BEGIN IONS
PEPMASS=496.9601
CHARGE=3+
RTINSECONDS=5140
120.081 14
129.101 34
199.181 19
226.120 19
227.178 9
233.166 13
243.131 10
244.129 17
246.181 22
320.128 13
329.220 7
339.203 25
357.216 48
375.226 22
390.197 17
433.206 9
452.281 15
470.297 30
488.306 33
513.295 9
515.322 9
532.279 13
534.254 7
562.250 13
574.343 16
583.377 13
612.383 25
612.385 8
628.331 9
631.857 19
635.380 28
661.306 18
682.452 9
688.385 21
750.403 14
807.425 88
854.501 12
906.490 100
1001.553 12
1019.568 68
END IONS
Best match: LLDKLVGDFLEVK (99%)
PTMs: none; Formula: C70H117N15O20; Monoisotopic mass: 1487.8599 Da; Error: -1.0 ppm; Intensity explained: 76%; Bonds covered: 11 of 12; Precursor neutral mass: 1487.858 Da
Peak assignments: 120.08 = immonium F, 129.10 = y1-H2O, 199.18 = a2, 227.18 = b2, 244.13 = DK internal, 246.18 = y2, 357.22 = y3-H2O, 375.23 = y3, 433.21 = GDFL internal, 452.28 = b4-H2O, 470.30 = b4, 488.31 = y4, 574.34 = y10²⁺, 583.38 = b5, 631.86 = y11²⁺, 635.38 = y5, 682.45 = b6, 688.39 = y12²⁺, 750.40 = y6, 807.43 = y7, 854.50 = b8, 906.49 = y8, 1001.55 = b9, 1019.57 = y9

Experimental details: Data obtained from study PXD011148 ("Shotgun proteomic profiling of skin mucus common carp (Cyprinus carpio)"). Source organism: Cyprinus carpio. The sample was digested using trypsin. Tandem mass spectra were obtained on TripleTOF 5600.